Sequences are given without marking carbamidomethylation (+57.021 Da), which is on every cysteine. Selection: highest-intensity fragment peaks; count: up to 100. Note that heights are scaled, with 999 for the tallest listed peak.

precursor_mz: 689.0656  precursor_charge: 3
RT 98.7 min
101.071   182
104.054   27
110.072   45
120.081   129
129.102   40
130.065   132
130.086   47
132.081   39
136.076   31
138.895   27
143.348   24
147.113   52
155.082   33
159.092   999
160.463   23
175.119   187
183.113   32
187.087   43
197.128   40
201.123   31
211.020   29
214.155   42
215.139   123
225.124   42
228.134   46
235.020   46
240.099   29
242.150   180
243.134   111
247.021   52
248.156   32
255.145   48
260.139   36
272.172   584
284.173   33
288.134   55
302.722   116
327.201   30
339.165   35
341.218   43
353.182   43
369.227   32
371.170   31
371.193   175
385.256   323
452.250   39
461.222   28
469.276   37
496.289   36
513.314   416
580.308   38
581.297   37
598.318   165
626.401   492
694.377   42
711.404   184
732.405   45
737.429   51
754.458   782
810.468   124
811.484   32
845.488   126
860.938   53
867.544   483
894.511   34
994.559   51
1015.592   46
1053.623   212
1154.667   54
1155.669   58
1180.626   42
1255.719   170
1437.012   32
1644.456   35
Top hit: IEQLNLVTTWLQLQIPR (0.99)
Calculated monoisotopic mass: 2064.1732 Da; Explained intensity: 80%; Precursor neutral mass: 2064.175 Da
Peak assignments: Imm-Q = 101.071 | Imm-W = 159.092 | y(1) = 175.119 | int(VT-18) = 183.113 | int(VT) = 201.123 | int(QL-28) = 214.155 | a(2) = 215.139 | b(2)-18 = 225.124 | int(LN) = 228.134 | int(QL) = 242.150 | b(2) = 243.134 | y(2)-17 = 255.145 | int(TW-28) = 260.139 | y(2) = 272.172 | int(TW) = 288.134 | int(NLV) = 327.201 | int(LNL) = 341.218 | b(3)-18 = 353.182 | b(3) = 371.193 | y(3) = 385.256 | int(QLNL) = 469.276 | y(4)-17 = 496.289 | y(4) = 513.314 | b(5)-18 = 580.308 | b(5)-17 = 581.297 | b(5) = 598.318 | y(5) = 626.401 | b(6)-17 = 694.377 | b(6) = 711.404 | y(6)-17 = 737.429 | y(6) = 754.458 | b(7) = 810.468 | y(7) = 867.544 | b(9)-18 = 994.559 | y(8) = 1053.623 | y(9) = 1154.667 | y(9)+i = 1155.669 | y(10) = 1255.719

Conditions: The sample under study is from Homo sapiens. Sample details: material: saliva; clinical group: healthy; fraction: 3. The data were collected using HCD fragmentation.